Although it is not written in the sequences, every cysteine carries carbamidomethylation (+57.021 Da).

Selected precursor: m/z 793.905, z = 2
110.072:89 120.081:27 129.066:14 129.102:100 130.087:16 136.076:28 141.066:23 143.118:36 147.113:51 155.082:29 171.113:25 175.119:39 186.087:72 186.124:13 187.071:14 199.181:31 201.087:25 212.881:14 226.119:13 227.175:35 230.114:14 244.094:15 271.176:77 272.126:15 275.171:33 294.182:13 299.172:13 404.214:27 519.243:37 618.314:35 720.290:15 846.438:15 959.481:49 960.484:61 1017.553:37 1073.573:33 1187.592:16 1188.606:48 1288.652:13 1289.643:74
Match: AGGLTDLNNLVDEGAK (prob. 0.99)
PTMs: none
Molecular formula: C66H111N19O26
Calculated mass: 1585.7948 Da
Intensity explained: 41%
Backbone bonds with an ion: 10 of 15
Peaks accounted for: 129.102: y1-H2O; 271.176: a4; 186.087: b3; 147.113: y1; 959.481: y9; 519.243: y5; 618.314: y6; 275.171: y3; 404.214: y4; 1187.592: y11; 130.087: y1-NH3; 129.066: b2; 1288.652: y12; 299.172: b4

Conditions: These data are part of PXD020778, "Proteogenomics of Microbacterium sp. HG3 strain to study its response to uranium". Sample source (organism): Microbacterium sp. Recorded for this sample: strain: HG3. Digestion enzyme: trypsin. Data were collected on Q Exactive HF.